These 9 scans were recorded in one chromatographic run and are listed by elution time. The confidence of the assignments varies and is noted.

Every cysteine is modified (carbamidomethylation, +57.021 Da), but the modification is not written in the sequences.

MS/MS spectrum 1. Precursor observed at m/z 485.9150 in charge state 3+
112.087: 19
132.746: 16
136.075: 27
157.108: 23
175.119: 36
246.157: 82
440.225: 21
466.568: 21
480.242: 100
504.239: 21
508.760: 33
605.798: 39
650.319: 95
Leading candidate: RPADENIREEAR (prob. 0.90)
Calculated monoisotopic mass: 1454.7226 Da
Error: +0.4 ppm
Cleavages seen: 5 of 11
Neutral mass: 1454.723 Da
What each peak is: y1+ = 175.119, y2+ = 246.157, y4+ = 504.239, y8++ = 508.760, y11++ = 650.319, b4+ = 440.225, b10++ = 605.798, y1-H2O+ = 157.108, prec-NH3+++ = 480.242, imm(R-NH3) = 112.087

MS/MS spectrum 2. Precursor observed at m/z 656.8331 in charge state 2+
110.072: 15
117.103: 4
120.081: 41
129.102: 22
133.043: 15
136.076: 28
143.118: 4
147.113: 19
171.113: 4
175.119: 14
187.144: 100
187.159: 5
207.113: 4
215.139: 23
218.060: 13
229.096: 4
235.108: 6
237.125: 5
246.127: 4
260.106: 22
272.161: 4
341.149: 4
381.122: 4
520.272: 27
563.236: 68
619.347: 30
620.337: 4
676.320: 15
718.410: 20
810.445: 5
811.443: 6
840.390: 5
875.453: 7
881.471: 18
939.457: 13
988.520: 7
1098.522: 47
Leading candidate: TLGCYVVGSAGTK (prob. 0.99)
Calculated monoisotopic mass: 1311.6493 Da
Error: +1.8 ppm
Cleavages seen: 7 of 12
Neutral mass: 1311.652 Da
What each peak is: y1+ = 147.113, y6+ = 520.272, y7+ = 619.347, y8+ = 718.410, y9+ = 881.471, y11+ = 1098.522, b2+ = 215.139, b3+ = 272.161, y1-H2O+ = 129.102, a2+ = 187.144, int. LG-CO = 143.118, int. LG = 171.113, int. GC = 218.060, int. GCY = 381.122, imm(C(cam)) = 133.043, imm(Y) = 136.076

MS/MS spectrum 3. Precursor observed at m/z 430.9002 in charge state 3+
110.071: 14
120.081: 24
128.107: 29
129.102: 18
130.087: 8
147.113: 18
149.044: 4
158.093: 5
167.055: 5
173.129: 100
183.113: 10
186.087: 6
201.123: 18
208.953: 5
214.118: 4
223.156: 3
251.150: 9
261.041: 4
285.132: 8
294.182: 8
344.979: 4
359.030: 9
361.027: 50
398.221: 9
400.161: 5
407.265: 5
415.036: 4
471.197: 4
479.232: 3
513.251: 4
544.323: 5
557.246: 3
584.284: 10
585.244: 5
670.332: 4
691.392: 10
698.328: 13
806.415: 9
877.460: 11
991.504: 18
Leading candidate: VTVNADFHLFK (prob. 0.99)
Calculated monoisotopic mass: 1289.6768 Da
Error: +1.5 ppm
Cleavages seen: 9 of 10
Neutral mass: 1289.679 Da
What each peak is: y1+ = 147.113, y2+ = 294.182, y3+ = 407.265, y4+ = 544.323, y5+ = 691.392, y6+ = 806.415, y7+ = 877.460, y8+ = 991.504, b2+ = 201.123, y1-H2O+ = 129.102, y1-NH3+ = 130.087, b2-H2O+ = 183.113, a2+ = 173.129, int. NA-CO = 158.093, int. NA = 186.087, int. VN = 214.118, int. HL-CO = 223.156, int. HL = 251.150, int. FH = 285.132, int. FHL = 398.221, int. DFH = 400.161, int. ADFH = 471.197, imm(H) = 110.071, imm(F) = 120.081

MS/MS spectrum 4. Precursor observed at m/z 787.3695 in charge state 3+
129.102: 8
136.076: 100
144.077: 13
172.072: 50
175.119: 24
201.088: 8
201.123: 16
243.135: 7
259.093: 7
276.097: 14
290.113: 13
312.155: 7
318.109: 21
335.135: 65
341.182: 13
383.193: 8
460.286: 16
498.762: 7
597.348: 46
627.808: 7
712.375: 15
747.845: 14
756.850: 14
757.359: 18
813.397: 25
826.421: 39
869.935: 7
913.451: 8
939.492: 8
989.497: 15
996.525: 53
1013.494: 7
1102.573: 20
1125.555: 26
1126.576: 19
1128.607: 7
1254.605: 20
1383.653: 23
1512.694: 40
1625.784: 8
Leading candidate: NGYAESLIEEEEGINDHSVVR (prob. 0.99)
Calculated monoisotopic mass: 2359.0928 Da
Error: -2.6 ppm
Cleavages seen: 16 of 20
Neutral mass: 2359.087 Da
What each peak is: y1+ = 175.119, y4+ = 460.286, y5+ = 597.348, y6+ = 712.375, y7+ = 826.421, y8+ = 939.492, y9+ = 996.525, y9++ = 498.762, y10+ = 1125.555, y11+ = 1254.605, y11++ = 627.808, y12+ = 1383.653, y13+ = 1512.694, y13++ = 756.850, y14+ = 1625.784, y14++ = 813.397, y15++ = 869.935, y16++ = 913.451, y18++ = 1013.494, b2+ = 172.072, b3+ = 335.135, y13-H2O++ = 747.845, b3-NH3+ = 318.109, a2+ = 144.077, int. AE = 201.088, int. SL = 201.123, int. IE = 243.135, int. EE = 259.093, imm(Y) = 136.076

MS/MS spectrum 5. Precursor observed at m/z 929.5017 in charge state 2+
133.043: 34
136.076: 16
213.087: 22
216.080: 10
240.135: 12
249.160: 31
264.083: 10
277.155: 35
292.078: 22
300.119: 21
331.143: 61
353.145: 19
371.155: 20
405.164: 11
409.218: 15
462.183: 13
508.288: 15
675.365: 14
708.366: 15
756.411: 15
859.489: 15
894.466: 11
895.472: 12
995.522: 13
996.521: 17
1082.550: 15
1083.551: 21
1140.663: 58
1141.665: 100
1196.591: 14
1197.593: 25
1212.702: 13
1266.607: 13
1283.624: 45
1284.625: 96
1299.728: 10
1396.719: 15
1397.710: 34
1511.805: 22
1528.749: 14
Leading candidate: LYAPDSAPALAINATIEK (prob. 0.60); or something else (prob. 0.40)
Neutral mass: 1856.989 Da
What each peak is: y6+ = 675.365, y8+ = 859.489, y11+ = 1140.663, b2+ = 277.155, y14-NH3+ = 1396.719, a2+ = 249.160, imm(Y) = 136.076
Another precursor seems to contribute: AVCMISNSTSVAEVFSR [z=2] - b3+ = 331.143, y3+ = 409.218, b4+ = 462.183, y4+ = 508.288, y6+ = 708.366, y8+ = 894.466, y9+ = 995.522, y10+ = 1082.550, y11+ = 1196.591, y12+ = 1283.624

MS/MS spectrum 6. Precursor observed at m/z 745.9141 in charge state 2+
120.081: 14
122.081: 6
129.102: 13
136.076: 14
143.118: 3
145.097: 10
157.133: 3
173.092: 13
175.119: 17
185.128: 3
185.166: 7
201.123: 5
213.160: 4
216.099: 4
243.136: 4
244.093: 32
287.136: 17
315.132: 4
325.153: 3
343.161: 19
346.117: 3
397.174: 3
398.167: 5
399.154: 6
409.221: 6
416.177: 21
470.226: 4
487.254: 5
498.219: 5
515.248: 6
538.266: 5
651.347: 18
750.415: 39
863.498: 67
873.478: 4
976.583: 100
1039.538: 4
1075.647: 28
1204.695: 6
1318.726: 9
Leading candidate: TANEVIIVIEAYR (prob. 0.99)
Calculated monoisotopic mass: 1489.8140 Da
Error: -0.3 ppm
Cleavages seen: 10 of 12
Neutral mass: 1489.814 Da
What each peak is: y1+ = 175.119, y3+ = 409.221, y4+ = 538.266, y5+ = 651.347, y6+ = 750.415, y7+ = 863.498, y8+ = 976.583, y9+ = 1075.647, y10+ = 1204.695, y11+ = 1318.726, b2+ = 173.092, b3+ = 287.136, b4+ = 416.177, b5+ = 515.248, b4-H2O+ = 398.167, b4-NH3+ = 399.154, b5-NH3+ = 498.219, a2+ = 145.097, a5+ = 487.254, int. VI-CO = 185.166, int. VI = 213.160, int. NE-CO = 216.099, int. IE = 243.136, int. NE = 244.093, int. ANE = 315.132, int. NEV-H2O = 325.153, int. NEV = 343.161, imm(Y) = 136.076

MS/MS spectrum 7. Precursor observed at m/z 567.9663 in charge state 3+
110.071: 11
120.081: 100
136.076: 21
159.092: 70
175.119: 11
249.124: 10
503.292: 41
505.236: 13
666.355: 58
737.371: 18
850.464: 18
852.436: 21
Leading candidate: NGHAPLFLWYTLNR (prob. 0.90)
Calculated monoisotopic mass: 1700.8787 Da
Error: -1.0 ppm
Cleavages seen: 5 of 13
Neutral mass: 1700.877 Da
What each peak is: y1+ = 175.119, y4+ = 503.292, y5+ = 666.355, y6+ = 852.436, b7+ = 737.371, imm(H) = 110.071, imm(F) = 120.081, imm(Y) = 136.076, imm(W) = 159.092

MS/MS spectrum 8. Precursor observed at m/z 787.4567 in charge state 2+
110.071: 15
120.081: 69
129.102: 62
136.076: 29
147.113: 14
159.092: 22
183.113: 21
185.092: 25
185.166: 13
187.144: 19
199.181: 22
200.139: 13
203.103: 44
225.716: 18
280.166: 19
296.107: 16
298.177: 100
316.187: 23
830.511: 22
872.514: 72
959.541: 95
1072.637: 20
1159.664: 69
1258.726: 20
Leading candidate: TTIVSISPLSVIESK (prob. 0.99)
Calculated monoisotopic mass: 1572.8974 Da
Error: +0.9 ppm
Cleavages seen: 7 of 14
Neutral mass: 1572.899 Da
What each peak is: y1+ = 147.113, y8+ = 872.514, y9+ = 959.541, y10+ = 1072.637, y11+ = 1159.664, y12+ = 1258.726, b2+ = 203.103, b3+ = 316.187, y1-H2O+ = 129.102, b2-H2O+ = 185.092, b3-H2O+ = 298.177

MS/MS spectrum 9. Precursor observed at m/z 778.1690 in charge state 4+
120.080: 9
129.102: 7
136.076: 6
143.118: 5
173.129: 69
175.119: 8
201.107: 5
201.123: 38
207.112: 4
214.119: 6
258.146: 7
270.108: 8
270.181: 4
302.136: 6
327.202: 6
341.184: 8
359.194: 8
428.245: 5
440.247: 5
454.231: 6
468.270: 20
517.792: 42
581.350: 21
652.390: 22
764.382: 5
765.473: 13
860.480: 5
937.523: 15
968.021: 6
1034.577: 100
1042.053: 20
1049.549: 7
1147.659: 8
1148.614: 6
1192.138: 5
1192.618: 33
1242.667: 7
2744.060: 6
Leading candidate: SITGVGLVSDVFSESKLDQLPGDLAIGHVR (prob. 0.90)
Calculated monoisotopic mass: 3108.6455 Da
Error: +0.4 ppm
Cleavages seen: 11 of 29
Neutral mass: 3108.647 Da
What each peak is: y1+ = 175.119, y4+ = 468.270, y5+ = 581.350, y6+ = 652.390, y7+ = 765.473, y9+ = 937.523, y10+ = 1034.577, y10++ = 517.792, y11+ = 1147.659, y18++ = 968.021, b2+ = 201.123, b4+ = 359.194, b4-H2O+ = 341.184, b5-H2O+ = 440.247, a2+ = 173.129, int. GVG = 214.119, int. TGV = 258.146, int. PGD = 270.108, int. VGL = 270.181, int. VSD = 302.136, int. GVGL = 327.202, int. DQLP = 454.231, imm(F) = 120.080

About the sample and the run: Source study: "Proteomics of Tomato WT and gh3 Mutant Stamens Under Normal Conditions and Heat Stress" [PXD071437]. Source organism: Solanum lycopersicum. The sample: strain: Micro-Tom; material: stamens from 10 mm floral buds. Digestion: trypsin. Instrument | Q Exactive.